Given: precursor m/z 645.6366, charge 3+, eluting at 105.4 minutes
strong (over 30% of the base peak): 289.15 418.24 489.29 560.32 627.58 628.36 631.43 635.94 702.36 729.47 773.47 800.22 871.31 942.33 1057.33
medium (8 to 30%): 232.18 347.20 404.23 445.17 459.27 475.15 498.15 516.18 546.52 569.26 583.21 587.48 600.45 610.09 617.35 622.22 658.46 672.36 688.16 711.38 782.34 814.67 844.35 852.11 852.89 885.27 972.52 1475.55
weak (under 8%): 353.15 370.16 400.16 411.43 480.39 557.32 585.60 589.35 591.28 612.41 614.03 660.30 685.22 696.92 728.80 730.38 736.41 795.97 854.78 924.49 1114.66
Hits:
- GGYGGLGGGSDAAAAAAAAAEGGR | strong
Calculated mass: 1933.8878 Da
Bonds covered: 10 of 23
Precursor neutral mass: 1933.888 Da
Order not fixed by the main ion series: G1-A12, G23-R24
Fragment annotation: 232.18 [y(2)]; 289.15 [y(3)]; 400.16 [y(4)-H2O]; 418.24 [y(4)]; 475.15 [b(12) 2+]; 489.29 [y(5)]; 546.52 [b(14) 2+]; 560.32 [y(6)]; 591.28 [a(8)]; 617.35 [b(16) 2+]; 631.43 [y(7)]; 702.36 [y(8)]; 773.47 [y(9)]; 844.35 [y(10)]

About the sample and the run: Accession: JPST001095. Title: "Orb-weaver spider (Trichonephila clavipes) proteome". Source organism: Trichonephila clavipes. Enzyme used for proteolysis: trypsin. Recorded on LTQ Orbitrap. Fragment m/z values are accurate only to about 0.5.